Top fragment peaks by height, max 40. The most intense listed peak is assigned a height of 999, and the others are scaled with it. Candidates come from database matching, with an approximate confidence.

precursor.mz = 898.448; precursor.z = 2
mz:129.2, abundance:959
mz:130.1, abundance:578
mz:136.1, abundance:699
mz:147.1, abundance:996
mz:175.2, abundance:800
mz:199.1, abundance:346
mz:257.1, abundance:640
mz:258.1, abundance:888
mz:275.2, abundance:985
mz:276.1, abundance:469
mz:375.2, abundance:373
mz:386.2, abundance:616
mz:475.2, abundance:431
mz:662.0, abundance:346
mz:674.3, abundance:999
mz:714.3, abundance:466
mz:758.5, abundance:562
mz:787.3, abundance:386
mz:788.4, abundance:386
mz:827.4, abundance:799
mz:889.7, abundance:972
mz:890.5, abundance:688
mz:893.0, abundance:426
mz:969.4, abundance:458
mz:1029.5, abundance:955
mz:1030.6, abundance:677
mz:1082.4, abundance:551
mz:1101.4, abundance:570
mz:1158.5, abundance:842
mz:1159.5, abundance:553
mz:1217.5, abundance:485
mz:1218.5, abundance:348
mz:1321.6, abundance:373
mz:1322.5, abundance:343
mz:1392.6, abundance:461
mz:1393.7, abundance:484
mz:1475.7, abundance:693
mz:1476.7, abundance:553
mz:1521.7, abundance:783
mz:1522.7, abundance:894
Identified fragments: 147.1 y1, 275.2 y2, 475.2 y4, 969.4 y8, 1082.4 y9, 714.3 b6, 827.4 b7, 1029.5 b9, 1158.5 b10, 1321.6 b11, 1392.6 b12, 1521.7 b13, 257.1 y2-H2O, 175.2 a2, 889.7 prec-H2O^2, 136.1 immonium Y, 1030.6 b9+i, 1159.5 b10+i, 1322.5 b11+i, 1393.7 b12+i, 1522.7 b13+i
Possible sequences: {"AMRELLLSDEYAEQK": "99%"}
Mods: none
Chemical formula: C77H126N20O27S
Calculated monoisotopic mass: 1794.8822 Da
Share of listed intensity explained: 57%
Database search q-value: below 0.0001
Stretches of unproven order: A1-L6, S8-D9

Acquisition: The protein sample was treated with trypsin for digestion. Instrument: Orbitrap Fusion (fragmentation by HCD). Fragment masses are of low resolution, good to about 0.5 m/z.